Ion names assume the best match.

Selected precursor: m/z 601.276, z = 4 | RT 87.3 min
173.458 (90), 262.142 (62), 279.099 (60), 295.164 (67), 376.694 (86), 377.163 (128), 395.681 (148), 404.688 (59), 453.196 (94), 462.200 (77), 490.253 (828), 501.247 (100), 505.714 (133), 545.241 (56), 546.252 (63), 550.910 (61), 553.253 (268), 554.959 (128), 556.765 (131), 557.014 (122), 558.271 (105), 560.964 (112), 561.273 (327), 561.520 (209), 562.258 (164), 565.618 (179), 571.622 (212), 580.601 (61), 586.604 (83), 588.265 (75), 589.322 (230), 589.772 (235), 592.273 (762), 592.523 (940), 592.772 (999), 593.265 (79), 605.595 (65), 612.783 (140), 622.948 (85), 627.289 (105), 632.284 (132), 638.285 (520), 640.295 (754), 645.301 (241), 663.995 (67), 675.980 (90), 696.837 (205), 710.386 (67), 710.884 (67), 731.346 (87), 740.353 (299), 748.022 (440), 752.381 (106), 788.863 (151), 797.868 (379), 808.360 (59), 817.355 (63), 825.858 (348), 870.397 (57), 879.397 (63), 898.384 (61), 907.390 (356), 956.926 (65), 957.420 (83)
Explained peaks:
* 262.142 = y2
* 279.099 = YD internal
* 295.164 = y5^2
* 376.694 = y6^2
* 395.681 = b7-H2O^2
* 404.688 = b7^2
* 453.196 = b8-H2O^2
* 462.200 = b8^2
* 490.253 = y4
* 501.247 = b4
* 505.714 = b9^2
* 546.252 = y9^2
* 550.910 = b15^3
* 553.253 = b10-H2O^2
* 558.271 = b5
* 562.258 = b10^2
* 586.604 = y15^3
* 589.322 = y5
* 589.772 = y10^2
* 612.783 = b11^2
* 627.289 = b6-H2O
* 638.285 = b17^3
* 640.295 = y11^2
* 645.301 = b6
* 675.980 = b18^3
* 696.837 = y12^2
* 731.346 = y13-H2O^2
* 740.353 = y13^2
* 752.381 = y6
* 788.863 = y14-H2O^2
* 797.868 = y14^2
* 808.360 = b7
* 825.858 = b15^2
* 870.397 = y15-H2O^2
* 879.397 = y15^2
* 898.384 = b16-H2O^2
* 907.390 = b16^2
* 956.926 = b17^2
* 957.420 = b17^2 M+1
Peptide: HYTVGSYDSLTSHSDYVIDDK
Conf.: almost certain
Other contenders: none in contention
Modifications: none; Chemical formula: C105H152N26O39; Monoisotopic mass: 2401.0710 Da; Matched intensity: 56%; Bond coverage: 14 of 20; Protein match: SH3 and multiple ankyrin repeat domains protein 3 (Shank3, Q4ACU6); Position in protein: 549-569; Taxon: Mus musculus; Observed mass: 2401.075 Da; Residues the ladder does not order: H1-V4, H13-D15, D20-K21

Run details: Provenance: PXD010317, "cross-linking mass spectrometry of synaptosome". The sample is from Mus musculus. Cross-linking mass spectrometry with the MS-cleavable cross-linker DSSO was used to map protein-protein interactions and complex architecture in synaptosome and microsome fractions from mouse hippocampus and cerebellum. Each preparation was fractionated by strong cation exchange and the later, higher-charged fractions were analysed by LC-MS. The sample: run type: fraction series; strain: C57BL/6; material: cerebellum; extract: synaptosome fraction; treatment: DSSO cross-linking; fraction: SCX fraction 19. Protein digestion was performed with trypsin. Setup: LTQ Orbitrap Elite, CID.